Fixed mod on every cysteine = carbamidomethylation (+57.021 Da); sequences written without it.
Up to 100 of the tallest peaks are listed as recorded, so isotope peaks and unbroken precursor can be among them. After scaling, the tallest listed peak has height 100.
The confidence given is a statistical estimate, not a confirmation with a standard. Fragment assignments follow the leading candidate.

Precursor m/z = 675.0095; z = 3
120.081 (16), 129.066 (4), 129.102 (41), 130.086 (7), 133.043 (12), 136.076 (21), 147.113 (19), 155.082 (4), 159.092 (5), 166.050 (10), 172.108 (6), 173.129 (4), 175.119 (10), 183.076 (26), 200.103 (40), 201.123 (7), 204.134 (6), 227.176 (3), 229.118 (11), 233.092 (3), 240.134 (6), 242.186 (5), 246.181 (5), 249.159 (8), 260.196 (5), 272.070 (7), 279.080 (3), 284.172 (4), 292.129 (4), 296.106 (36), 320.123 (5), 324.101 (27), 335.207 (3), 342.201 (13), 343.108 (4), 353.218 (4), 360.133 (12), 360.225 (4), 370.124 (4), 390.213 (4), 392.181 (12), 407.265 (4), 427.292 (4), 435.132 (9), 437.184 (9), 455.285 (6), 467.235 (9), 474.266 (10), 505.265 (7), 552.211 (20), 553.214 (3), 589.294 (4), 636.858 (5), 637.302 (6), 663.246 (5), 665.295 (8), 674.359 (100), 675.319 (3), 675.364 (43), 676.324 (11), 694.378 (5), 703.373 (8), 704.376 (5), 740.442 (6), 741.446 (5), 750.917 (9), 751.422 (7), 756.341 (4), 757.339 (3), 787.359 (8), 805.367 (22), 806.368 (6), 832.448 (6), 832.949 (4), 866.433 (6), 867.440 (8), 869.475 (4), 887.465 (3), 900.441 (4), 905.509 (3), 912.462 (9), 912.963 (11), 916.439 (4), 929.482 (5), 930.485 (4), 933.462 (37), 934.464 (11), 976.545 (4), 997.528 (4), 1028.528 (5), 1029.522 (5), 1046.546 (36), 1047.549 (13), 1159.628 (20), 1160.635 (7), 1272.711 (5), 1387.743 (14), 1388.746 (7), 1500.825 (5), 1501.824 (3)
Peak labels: y1 = 147.113, y2 = 246.181, y3 = 360.225, y4 = 474.266, y5 = 589.294, y7 = 805.367, y8 = 933.462, y8 2+ = 467.235, y9 = 1046.546, y10 = 1159.628, y11 = 1272.711, y11 2+ = 636.858, y12 = 1387.743, y12 2+ = 694.378, y13 = 1500.825, y13 2+ = 750.917, y14 2+ = 832.448, y15 2+ = 912.462, b2 = 200.103, b3 = 360.133, y1-H2O = 129.102, y1-NH3 = 130.086, y7-H2O = 787.359, y8-NH3 = 916.439, y9-H2O = 1028.528, b2-NH3 = 183.076, b3-NH3 = 343.108, a2 = 172.108, int. ID-CO = 201.123, int. LI = 227.176, int. ID = 229.118, int. IK = 242.186, int. CY-CO = 296.106, int. CY = 324.101, int. IDL = 342.201, int. YID = 392.181, int. CYI = 437.184, int. IDLI = 455.285, int. YIDL = 505.265, int. CYID = 552.211, imm C(cam) = 133.043, imm Y = 136.076, int. CYID M+1 = 553.214, y13 2+ M+1 = 751.422, y7 M+1 = 806.368, y14 2+ M+1 = 832.949, y15 2+ M+1 = 912.963, y8 M+1 = 934.464, y9 M+1 = 1047.549, y10 M+1 = 1160.635, y12 M+1 = 1388.746, y13 M+1 = 1501.824
Best hit: AQCYIDLIIKESDNNVK, probability 0.99
Share of listed intensity explained: 62% | Residues whose order the peaks leave open: A1-Q2, E11-S12

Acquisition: Species of origin: Homo sapiens. Experimental condition: clinical group: histologically normal; time: fetal; material: gut; extract: basic reversed-phase peptide fractionation; method: basic reversed-phase fractionation, LTQ Orbitrap Elite; fraction: 20. The fragmentation method was HCD.